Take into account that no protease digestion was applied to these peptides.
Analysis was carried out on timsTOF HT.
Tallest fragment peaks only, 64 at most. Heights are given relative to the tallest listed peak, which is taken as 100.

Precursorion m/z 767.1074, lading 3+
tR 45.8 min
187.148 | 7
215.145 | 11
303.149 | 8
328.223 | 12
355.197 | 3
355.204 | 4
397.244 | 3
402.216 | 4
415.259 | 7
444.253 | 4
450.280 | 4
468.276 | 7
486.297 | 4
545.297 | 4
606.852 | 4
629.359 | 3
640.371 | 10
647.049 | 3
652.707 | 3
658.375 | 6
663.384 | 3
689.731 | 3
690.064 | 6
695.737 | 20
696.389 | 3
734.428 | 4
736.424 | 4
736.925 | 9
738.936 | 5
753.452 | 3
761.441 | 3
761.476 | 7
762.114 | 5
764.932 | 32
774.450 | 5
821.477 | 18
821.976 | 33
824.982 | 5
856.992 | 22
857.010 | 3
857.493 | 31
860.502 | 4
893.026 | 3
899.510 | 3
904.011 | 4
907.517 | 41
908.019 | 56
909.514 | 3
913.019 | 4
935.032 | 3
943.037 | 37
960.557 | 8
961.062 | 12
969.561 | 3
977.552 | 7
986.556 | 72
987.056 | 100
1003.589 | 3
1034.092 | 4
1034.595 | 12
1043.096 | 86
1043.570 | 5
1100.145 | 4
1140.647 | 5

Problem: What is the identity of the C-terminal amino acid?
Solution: It is phenylalanine (F).

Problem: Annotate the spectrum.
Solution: 303.149: y2, 402.216: y3, 1003.589: y8, 1140.647: y9, 736.424: y12 2+, 764.932: y13 2+, 821.477: y14 2+, 856.992: y15 2+, 907.517: y16 2+, 943.037: y17 2+, 986.556: y18 2+, 1043.096: y19 2+, 695.737: y19 3+, 328.223: b3, 415.259: b4, 486.297: b5, 658.375: b7, 977.552: y18-H2O 2+, 1034.092: y19-H2O 2+, 1034.595: y19-NH3 2+, 397.244: b4-H2O, 640.371: b7-H2O, 753.452: b8-H2O, 761.441: p-NH3 3+, 821.976: y14 2+ 13C, 857.493: y15 2+ 13C, 908.019: y16 2+ 13C, 987.056: y18 2+ 13C

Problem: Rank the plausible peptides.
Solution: TILSATALGFLAHKRGLFVHF
Estimated confidence: 0.99
Alternatives: -